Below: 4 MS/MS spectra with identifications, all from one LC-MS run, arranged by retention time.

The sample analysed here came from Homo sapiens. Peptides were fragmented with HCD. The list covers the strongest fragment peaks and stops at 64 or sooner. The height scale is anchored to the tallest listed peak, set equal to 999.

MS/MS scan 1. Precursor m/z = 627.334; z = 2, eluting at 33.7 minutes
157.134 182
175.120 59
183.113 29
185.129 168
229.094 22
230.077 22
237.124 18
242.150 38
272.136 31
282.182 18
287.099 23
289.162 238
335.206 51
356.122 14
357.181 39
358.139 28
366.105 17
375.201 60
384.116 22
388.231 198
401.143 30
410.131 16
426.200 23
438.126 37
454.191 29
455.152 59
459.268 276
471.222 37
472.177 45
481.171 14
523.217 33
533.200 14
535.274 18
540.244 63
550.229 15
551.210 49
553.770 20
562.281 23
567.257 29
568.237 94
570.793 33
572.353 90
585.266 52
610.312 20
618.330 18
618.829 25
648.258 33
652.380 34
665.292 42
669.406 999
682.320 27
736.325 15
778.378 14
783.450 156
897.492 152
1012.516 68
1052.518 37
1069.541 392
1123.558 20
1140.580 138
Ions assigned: y1 175.120, y2 289.162, y3 388.231, y4 459.268, y5 572.353, y6 669.406, y6^2+ 335.206, y7 783.450, y8 897.492, y9 1012.516, y10 1069.541, y10^2+ 535.274, y11 1140.580, y11^2+ 570.793, b2 185.129, b3 242.150, b4 357.181, b5 471.222, b6 585.266, b7 682.320, y2-NH3 272.136, y6-NH3 652.380, y10-NH3 1052.518, y11-NH3 1123.558, y11-NH3^2+ 562.281, b5-NH3 454.191, b6-H2O 567.257, b6-NH3 568.237, b7-NH3 665.292, b8-NH3 778.378, a2 157.134, precursor-H2O^2+ 618.330, internal NN 229.094, internal DN 230.077, internal PLA 282.182, internal GDN 287.099, internal AGDN 358.139, internal GDNN 401.143, precursor-H2O^2+ iso1 618.829
Assignment: IAGDNNPLAVNR, 99%

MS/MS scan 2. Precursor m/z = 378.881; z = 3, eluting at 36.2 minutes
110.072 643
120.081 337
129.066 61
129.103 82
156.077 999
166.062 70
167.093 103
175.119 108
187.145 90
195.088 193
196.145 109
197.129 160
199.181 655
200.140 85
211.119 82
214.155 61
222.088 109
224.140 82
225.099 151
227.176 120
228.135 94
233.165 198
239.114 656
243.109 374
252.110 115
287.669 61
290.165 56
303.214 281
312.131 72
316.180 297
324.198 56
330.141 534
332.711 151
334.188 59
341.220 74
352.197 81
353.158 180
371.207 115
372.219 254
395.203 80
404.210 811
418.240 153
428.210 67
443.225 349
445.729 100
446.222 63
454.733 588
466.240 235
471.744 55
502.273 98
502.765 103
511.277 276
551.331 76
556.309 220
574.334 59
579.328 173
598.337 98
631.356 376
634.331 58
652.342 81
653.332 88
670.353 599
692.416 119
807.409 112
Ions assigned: y1 156.077, y2 243.109, y3 330.141, y4 443.225, y5 556.309, y6 670.353, y7 807.409, y7^2+ 404.210, y8^2+ 454.733, y9^2+ 511.277, b2 227.176, b5 579.328, b5^2+ 290.165, b6 692.416, y2-H2O 225.099, y3-H2O 312.131, y6-H2O 652.342, y6-NH3 653.332, y7-H2O^2+ 395.203, y8-H2O^2+ 445.729, y8-NH3^2+ 446.222, y9-H2O^2+ 502.273, y9-NH3^2+ 502.765, b4-H2O^2+ 224.140, a2 199.181, a5 551.331, internal NL-CO 200.140, internal TH-CO 211.119, internal NL 228.135, internal TH 239.114, internal HN 252.110, internal LTH-H2O 334.188, internal NLL 341.220, internal LTH 352.197, internal THN 353.158, internal LTHN 466.240, imm. H 110.072
Assignment: LLTHNLLSSH, 99%

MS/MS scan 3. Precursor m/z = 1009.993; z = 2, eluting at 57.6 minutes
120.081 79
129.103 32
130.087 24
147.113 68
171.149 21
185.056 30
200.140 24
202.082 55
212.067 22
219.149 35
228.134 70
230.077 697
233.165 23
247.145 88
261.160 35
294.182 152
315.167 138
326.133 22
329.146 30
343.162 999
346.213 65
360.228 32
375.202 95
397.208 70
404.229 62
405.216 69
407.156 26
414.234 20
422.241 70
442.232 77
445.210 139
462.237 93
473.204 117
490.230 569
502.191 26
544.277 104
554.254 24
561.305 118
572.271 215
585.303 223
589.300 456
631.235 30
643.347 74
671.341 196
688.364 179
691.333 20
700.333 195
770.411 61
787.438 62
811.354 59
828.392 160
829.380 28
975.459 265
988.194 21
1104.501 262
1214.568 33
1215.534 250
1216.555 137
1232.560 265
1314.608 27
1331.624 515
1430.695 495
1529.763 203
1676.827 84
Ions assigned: y1 147.113, y2 294.182, y3 422.241, y4 585.303, y5 700.333, y6 828.392, y7 975.459, y8 1104.501, y9 1232.560, y10 1331.624, y11 1430.695, y12 1529.763, y13 1676.827, b2 230.077, b3 343.162, b4 490.230, b5 589.300, b6 688.364, b7 787.438, y1-H2O 129.103, y1-NH3 130.087, y3-H2O 404.229, y3-NH3 405.216, y9-NH3 1215.534, y10-NH3 1314.608, b2-H2O 212.067, b3-NH3 326.133, b4-NH3 473.204, b5-NH3 572.271, b6-NH3 671.341, b7-NH3 770.411, a2 202.082, a3 315.167, a4 462.237, a5 561.305, internal NL-CO 200.140, internal FV-CO 219.149, internal NL 228.134, internal LF-CO 233.165, internal FV 247.145, internal LF 261.160, internal FVV 346.213, internal LFV 360.228, internal NLF 375.202, internal QDY 407.156, imm. F 120.081
Assignment: DNLFVVVQEFQDYQFK, 98%

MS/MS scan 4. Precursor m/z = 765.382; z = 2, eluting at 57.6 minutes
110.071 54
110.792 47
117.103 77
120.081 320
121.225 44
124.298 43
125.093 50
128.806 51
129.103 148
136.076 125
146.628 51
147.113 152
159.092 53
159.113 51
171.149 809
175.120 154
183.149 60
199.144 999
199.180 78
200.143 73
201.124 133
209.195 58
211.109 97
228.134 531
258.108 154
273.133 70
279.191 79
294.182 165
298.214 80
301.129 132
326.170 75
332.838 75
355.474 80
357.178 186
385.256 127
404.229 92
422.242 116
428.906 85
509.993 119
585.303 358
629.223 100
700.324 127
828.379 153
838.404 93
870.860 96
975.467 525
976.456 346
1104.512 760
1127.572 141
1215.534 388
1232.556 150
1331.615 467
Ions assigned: y1 147.113, y2 294.182, y3 422.242, y4 585.303, y5 700.324, y6 828.379, y7 975.467, y8 1104.512, y9 1232.556, y10 1331.615, b2 199.144, b3 298.214, y1-H2O 129.103, y3-H2O 404.229, y9-NH3 1215.534, a2 171.149, internal VQ 228.134, internal QE 258.108, internal VQE 357.178, imm. F 120.081, imm. Y 136.076
Assignment: VVVQEFQDYQFK, 99%